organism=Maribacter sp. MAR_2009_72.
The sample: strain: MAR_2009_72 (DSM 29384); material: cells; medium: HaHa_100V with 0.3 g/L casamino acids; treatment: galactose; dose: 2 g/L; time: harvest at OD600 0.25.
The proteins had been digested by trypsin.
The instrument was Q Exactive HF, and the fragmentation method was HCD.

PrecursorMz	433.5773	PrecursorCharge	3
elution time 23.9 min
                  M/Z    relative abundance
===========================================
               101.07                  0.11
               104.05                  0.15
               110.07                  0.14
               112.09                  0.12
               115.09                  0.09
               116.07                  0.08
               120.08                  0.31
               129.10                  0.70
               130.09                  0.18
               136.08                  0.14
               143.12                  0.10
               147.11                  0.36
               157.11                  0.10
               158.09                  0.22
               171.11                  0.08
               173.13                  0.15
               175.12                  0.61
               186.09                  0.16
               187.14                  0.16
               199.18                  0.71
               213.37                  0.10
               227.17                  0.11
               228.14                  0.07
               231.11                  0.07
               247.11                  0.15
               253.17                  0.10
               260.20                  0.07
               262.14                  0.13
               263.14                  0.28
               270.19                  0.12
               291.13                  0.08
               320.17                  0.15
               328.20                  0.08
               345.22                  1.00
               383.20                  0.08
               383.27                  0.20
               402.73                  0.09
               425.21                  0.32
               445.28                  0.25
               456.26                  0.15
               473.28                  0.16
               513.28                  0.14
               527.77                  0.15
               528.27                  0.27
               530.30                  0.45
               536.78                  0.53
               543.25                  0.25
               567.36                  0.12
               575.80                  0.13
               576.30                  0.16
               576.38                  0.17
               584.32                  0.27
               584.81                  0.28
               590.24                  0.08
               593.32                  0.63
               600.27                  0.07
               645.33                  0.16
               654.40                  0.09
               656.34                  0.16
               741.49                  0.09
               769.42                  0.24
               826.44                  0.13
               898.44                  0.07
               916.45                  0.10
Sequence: LIRPSSDGQGLR (very high)
Mods: none; Explained intensity: 57%; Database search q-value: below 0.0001; Measured neutral mass: 1297.710 Da; Order not fixed by the main ion series: P4-S5, G10-L11
Annotated peaks: 345.22 (y3); 199.18 (a2); 593.32 (y11++); 175.12 (y1); 536.78 (y10++); 530.30 (y5); 584.81 (y11-NH3++); 528.27 (y10-NH3++); 584.32 (y11-H2O++); 769.42 (b7); 158.09 (y1-NH3); 383.27 (b3); 645.33 (y6); 473.28 (y4); 456.26 (y4-NH3); 527.77 (y10-H2O++); 513.28 (y5-NH3); 826.44 (b8); 567.36 (b5); 112.09 (imm. R-NH3); 270.19 (y2-H2O); 227.17 (b2); 101.07 (imm. Q); 143.12 (int(GL-CO)); 157.11 (y1-H2O); 916.45 (y9); 654.40 (b6); 328.20 (y3-NH3); 171.11 (int(GL)); 898.44 (y9-H2O)